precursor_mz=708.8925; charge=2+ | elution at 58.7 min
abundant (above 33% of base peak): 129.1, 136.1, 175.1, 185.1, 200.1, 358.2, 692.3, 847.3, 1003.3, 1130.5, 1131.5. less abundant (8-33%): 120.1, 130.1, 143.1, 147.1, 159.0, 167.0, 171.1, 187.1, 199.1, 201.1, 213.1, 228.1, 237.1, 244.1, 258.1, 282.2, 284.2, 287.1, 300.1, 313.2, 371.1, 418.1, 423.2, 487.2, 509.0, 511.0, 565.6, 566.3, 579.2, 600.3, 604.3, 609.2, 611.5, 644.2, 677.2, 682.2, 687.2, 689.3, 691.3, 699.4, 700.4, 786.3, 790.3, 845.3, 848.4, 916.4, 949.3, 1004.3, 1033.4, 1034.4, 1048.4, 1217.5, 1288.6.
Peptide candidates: {"KASPWGGFVNVVR": "firm, 99%"}
Mods: none; Chemical formula: C66H101N19O16; Calculated mass: 1415.7674 Da; Mass error: +2.2 ppm; Share of listed intensity explained: 31%; Precursor neutral mass: 1415.770 Da; Order taken from the database: G7-V9, N10-V12
Peak identities: 159.0: immonium W, 175.1: y(1), 200.1: b(2), 287.1: b(3), 487.2: y(4), 565.6: y(10)++, 609.2: b(6)-H2O or y(11)++, 790.3: y(7), 847.3: y(8), 848.4: y(8) isotope, 1033.4: y(9), 1034.4: y(9) isotope, 1130.5: y(10), 1131.5: y(10) isotope, 1217.5: y(11), 1288.6: y(12)

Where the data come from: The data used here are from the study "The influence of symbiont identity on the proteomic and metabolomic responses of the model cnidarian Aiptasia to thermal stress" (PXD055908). The origin of the sample is Exaiptasia diaphana. The peptides result from digestion with trypsin. Tandem mass spectra were obtained on Orbitrap Fusion Lumos by means of HCD fragmentation. Fragment m/z values are accurate only to about 0.5.